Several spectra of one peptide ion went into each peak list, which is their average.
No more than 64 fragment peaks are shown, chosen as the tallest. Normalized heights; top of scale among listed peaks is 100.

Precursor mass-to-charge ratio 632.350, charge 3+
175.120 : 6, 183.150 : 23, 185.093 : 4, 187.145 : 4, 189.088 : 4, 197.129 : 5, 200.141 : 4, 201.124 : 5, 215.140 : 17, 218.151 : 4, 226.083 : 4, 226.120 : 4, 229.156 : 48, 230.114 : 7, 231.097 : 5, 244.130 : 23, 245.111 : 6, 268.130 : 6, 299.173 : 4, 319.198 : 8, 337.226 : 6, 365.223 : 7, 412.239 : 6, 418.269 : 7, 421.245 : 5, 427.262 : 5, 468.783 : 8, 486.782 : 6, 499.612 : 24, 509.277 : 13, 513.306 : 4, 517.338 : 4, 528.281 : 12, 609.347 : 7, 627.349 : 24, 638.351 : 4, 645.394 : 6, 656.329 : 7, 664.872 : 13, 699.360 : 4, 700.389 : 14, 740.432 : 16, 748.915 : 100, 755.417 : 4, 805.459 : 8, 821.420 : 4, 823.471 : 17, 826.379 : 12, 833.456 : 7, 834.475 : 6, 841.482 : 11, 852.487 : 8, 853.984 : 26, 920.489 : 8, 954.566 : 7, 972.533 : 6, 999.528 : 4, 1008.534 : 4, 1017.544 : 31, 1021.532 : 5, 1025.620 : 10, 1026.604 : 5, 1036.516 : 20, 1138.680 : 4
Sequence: TSPLPAGAIDALAGELSRR [probable, 90%]
Modifications: none
Formula: C81H139N25O27
Theoretical neutral mass: 1894.0272 Da
Matched intensity: 30%
Bonds covered: 7 of 18
Protein: DNA damage-inducible protein I (dinI, P0ABR1)
Position in protein: 10-28
Taxon: Escherichia coli
Order not shown by the fragments: T1-S2, G7-D10, A11-R18
Fragment assignments:
y1 175.12
y9(2+) 486.78
y13(2+) 664.87
y14(2+) 700.39
y15(2+) 748.92
y16(2+) 805.46
y17(2+) 853.98
b2 189.09
y12-18(2+) 627.35
b3-18 268.13
int(PAG) 226.12

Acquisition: The sample was obtained from Escherichia coli. Fragmentation was carried out by HCD.